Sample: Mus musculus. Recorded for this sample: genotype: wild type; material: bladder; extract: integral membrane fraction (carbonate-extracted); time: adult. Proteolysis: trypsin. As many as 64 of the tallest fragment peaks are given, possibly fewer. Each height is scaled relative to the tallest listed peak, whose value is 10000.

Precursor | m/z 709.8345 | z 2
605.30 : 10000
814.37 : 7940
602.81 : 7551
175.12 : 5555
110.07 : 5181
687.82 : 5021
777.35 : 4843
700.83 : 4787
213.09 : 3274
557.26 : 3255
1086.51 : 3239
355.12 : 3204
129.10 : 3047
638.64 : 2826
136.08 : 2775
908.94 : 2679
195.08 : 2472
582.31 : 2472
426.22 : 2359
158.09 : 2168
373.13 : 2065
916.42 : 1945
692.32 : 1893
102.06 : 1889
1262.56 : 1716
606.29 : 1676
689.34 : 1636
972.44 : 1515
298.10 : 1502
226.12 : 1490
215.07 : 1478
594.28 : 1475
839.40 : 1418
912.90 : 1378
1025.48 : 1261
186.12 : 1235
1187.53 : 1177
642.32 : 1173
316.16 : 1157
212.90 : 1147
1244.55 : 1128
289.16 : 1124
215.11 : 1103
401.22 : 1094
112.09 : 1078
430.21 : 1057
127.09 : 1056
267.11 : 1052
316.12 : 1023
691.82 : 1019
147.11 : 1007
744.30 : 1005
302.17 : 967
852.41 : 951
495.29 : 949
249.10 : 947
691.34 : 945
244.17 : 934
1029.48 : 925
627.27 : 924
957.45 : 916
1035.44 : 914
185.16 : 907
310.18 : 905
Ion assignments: 175.12 -> y1 | 605.30 -> y6 | 777.35 -> y8 | 602.81 -> y12^2 | 215.07 -> b2 | 316.12 -> b3 | 373.13 -> b4 | 642.32 -> b6 | 814.37 -> b8 | 972.44 -> b10 | 1187.53 -> b12 | 1244.55 -> b13 | 158.09 -> y1-17 | 215.11 -> y2-17 | 316.16 -> y3-17 | 430.21 -> y4-17 | 916.42 -> y9-17 | 594.28 -> y12-17^2 | 298.10 -> b3-18 | 355.12 -> b4-18 | 700.83 -> precursor-18^2 | 102.06 -> immonium E | 112.09 -> immonium R-17
Sequences that fit:
1. (fo)-GETGLRGDTGNTGR (very likely)
Elemental formula: C54H91N21O24
Backbone bonds with an ion: 8 of 13
Organism: Mus musculus
Observed mass: 1417.654 Da
Residues the ladder does not order: G1-E2, L5-R6, G7-D8, T9-G10, N11-T12